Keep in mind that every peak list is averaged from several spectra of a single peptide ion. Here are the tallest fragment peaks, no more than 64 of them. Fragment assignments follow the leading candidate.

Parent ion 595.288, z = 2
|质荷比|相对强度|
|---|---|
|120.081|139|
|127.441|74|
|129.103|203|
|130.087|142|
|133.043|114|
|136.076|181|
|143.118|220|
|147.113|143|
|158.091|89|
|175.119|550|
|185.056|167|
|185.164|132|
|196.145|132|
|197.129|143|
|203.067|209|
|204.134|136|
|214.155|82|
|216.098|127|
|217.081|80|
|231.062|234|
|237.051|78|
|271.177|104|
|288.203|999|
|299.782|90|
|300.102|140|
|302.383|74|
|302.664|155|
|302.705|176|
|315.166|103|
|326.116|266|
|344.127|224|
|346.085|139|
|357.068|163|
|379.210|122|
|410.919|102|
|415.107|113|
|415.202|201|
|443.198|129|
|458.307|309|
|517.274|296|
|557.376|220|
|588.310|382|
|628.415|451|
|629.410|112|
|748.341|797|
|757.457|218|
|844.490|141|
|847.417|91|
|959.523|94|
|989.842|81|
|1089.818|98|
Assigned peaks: y1-NH3 at 158.09; y1 at 175.12; a2 at 203.07; b2 at 231.06; y2-NH3 at 271.18; y2 at 288.20; b3 at 346.09; b4-H2O at 415.11; y4 at 458.31; y5 at 557.38; y6 at 628.42; y6 isotope at 629.41; y7 at 757.46; y8 at 844.49; y9 at 959.52
Peptide matches:
- DDDSEAVGIIR | 0.99
Formula: C48H80N14O21
Calculated monoisotopic mass: 1188.5622 Da
Backbone bonds with an ion: 8 of 10
Stretches of unproven order: G8-I9

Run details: Species sampled: Escherichia coli. Precursor fragmentation: HCD.